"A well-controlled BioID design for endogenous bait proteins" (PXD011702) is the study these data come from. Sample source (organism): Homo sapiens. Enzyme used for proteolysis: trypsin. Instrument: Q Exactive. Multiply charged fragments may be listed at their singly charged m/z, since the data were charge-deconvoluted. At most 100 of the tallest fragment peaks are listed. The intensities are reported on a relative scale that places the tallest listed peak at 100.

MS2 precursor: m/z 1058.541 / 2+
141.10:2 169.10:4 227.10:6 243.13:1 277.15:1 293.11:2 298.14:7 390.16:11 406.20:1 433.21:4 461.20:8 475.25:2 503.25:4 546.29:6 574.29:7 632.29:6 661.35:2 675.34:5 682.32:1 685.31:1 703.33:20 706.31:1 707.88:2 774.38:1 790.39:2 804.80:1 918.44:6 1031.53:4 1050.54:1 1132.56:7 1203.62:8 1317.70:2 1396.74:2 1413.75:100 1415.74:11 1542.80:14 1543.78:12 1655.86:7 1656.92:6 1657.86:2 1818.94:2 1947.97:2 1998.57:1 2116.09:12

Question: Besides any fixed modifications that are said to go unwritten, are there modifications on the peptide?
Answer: None to report.

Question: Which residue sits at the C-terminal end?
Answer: The residue is arginine (R).

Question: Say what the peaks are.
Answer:
* 661.35 = y5+
* 790.39 = y6+ +E
* 918.44 = y7+ +Q
* 1031.53 = y8+ +L
* 1132.56 = y9+ +T
* 1203.62 = y10+ +A
* 1413.75 = y12+ +PL
* 1542.80 = y13+ +E
* 1655.86 = y14+ +L
* 1818.94 = y15+ +Y
* 1947.97 = y16+ +E
* 169.10 = b2+ +AP
* 298.14 = b3+ +E
* 461.20 = b4+ +Y
* 574.29 = b5+ +L
* 703.33 = b6+ +E
* 1396.74 = y12-NH3+
* 685.31 = b6-H2O+
* 141.10 = a2+
* 433.21 = a4+
* 546.29 = a5+
* 227.10 = internal PE
* 243.13 = internal LE
* 277.15 = internal YL
* 293.11 = internal EY
* 390.16 = internal PEY
* 406.20 = internal EYL
* 503.25 = internal PEYL
* 632.29 = internal PEYLE

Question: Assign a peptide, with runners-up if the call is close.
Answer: APEYLEPLATLQENMQIR
Posterior probability: 99%

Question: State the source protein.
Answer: Breast cancer metastasis-suppressor 1-like protein (BRMS1L, Q5PSV4), residues 99 to 116.

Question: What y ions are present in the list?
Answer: y5, y6, y7, y8, y9, y10, y12, y13, y14, y15 and y16.

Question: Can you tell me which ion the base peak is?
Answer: The ion at m/z 1413.75 is y12+, corresponding to the last 12 residues (PLATLQENMQIR), charge 1+.